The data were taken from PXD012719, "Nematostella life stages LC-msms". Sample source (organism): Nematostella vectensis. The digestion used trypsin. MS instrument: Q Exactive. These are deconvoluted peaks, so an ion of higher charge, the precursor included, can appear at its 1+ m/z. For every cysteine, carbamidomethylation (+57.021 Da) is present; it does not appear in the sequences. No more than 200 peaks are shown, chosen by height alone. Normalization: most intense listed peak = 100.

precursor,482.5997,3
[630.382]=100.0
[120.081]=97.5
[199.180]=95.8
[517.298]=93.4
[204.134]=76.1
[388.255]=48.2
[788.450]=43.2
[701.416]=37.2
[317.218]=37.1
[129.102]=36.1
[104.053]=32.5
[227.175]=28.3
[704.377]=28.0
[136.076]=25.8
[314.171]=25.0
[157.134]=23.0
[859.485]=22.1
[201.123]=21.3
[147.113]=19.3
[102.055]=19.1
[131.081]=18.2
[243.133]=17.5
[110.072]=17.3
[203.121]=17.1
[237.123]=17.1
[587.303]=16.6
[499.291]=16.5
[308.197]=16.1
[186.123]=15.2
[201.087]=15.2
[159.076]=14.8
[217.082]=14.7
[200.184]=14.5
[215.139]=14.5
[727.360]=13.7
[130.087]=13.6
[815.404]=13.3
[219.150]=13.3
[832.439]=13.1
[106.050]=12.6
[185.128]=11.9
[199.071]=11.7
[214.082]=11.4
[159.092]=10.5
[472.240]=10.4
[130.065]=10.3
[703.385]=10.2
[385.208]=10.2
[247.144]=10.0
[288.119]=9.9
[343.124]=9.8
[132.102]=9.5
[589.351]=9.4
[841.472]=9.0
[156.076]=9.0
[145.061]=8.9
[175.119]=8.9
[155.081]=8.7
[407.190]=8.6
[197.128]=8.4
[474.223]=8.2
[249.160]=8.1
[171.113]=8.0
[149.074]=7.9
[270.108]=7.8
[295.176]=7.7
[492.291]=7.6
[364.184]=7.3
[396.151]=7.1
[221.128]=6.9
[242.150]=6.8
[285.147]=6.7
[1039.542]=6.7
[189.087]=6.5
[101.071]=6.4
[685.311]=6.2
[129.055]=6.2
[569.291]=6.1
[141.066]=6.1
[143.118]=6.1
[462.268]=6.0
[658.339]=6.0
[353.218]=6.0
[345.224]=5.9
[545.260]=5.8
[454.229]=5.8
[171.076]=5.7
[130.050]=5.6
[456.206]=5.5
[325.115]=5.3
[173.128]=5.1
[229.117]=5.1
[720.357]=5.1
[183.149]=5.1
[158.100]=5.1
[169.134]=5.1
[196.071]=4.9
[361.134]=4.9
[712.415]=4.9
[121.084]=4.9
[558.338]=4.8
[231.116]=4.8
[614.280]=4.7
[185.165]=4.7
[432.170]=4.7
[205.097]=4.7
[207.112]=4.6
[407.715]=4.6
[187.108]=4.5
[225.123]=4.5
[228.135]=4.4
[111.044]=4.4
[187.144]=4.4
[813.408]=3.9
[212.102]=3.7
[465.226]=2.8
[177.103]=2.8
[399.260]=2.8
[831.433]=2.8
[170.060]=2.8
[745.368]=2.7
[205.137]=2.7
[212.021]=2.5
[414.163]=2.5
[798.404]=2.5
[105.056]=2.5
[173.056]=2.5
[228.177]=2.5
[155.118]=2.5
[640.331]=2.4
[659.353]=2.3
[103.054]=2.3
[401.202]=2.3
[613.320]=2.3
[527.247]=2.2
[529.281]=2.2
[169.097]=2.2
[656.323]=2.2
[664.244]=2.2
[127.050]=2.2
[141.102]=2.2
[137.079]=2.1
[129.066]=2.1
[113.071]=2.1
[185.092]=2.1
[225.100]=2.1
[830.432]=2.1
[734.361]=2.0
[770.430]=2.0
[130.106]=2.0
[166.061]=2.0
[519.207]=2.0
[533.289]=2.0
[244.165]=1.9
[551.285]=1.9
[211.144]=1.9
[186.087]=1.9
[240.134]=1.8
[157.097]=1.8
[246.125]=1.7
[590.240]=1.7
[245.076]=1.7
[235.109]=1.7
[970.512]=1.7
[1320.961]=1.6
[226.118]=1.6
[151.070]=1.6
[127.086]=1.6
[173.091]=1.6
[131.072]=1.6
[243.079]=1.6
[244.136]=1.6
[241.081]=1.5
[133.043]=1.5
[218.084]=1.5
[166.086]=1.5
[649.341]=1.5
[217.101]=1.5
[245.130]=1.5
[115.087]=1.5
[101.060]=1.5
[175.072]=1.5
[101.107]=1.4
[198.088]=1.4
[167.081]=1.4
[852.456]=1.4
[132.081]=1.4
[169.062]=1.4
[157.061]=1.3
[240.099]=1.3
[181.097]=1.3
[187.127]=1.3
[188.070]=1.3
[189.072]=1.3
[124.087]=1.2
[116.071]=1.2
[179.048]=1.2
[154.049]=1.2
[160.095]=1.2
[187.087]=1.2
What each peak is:
ion	m/z
y1+ +K	147.11
y2+ +G	204.13
y3+ +I	317.22
y4+ +A	388.26
y5+ +E	517.30
y6+ +I	630.38
y7+ +A	701.42
y8+ +S	788.45
y9+ +A	859.49
b2+ +LI	227.18
b6+	587.30
b7+ +A	658.34
b8+ +S	745.37
y1-H2O+	129.10
y1-NH3+	130.09
y2-H2O+	186.12
y2-NH3+	187.11
y5-H2O+	499.29
y9-H2O+	841.47
y10-H2O+	970.51
y11-H2O++	529.28
b4-H2O+	353.22
b6-H2O+	569.29
b7-H2O+	640.33
b8-H2O+	727.36
b9-H2O+	798.40
a2+	199.18
int(GS-H2O)	127.05
int(AS-CO)	131.08
int(AS-H2O)	141.07
int(IG-CO)	143.12
int(GS)	145.06
int(SS-H2O)	157.06
int(AI-CO)	157.13
int(AS)	159.08
int(IG)	171.11
int(EA-CO)	173.09
int(SS)	175.07
int(AI)	185.13
int(SE-CO)	189.09
int(SE-H2O)	199.07
int(EA)	201.09
int(IE-CO)	215.14
int(SE)	217.08
int(IE-H2O)	225.12
int(AIG)	242.15
int(IE)	243.13
int(SEA-H2O)	270.11
int(SEA)	288.12
int(AIE)	314.17
int(GSSE)	361.13
int(AIEA)	385.21
int(SAIE)	401.20
K immonium	101.11
E immonium	102.06
y2-H2O+ isotope	187.13
a2+ isotope	200.18
y2+ isotope	205.14
int(SE) isotope	218.08
b2+ isotope	228.18
int(IE) isotope	244.14
Peptide candidates:
  LIGSSEASAIEAIGK (99%)
Mods: none
Precursor error: -0.0 ppm
Explained intensity: 56%
Measured neutral mass: 1444.777 Da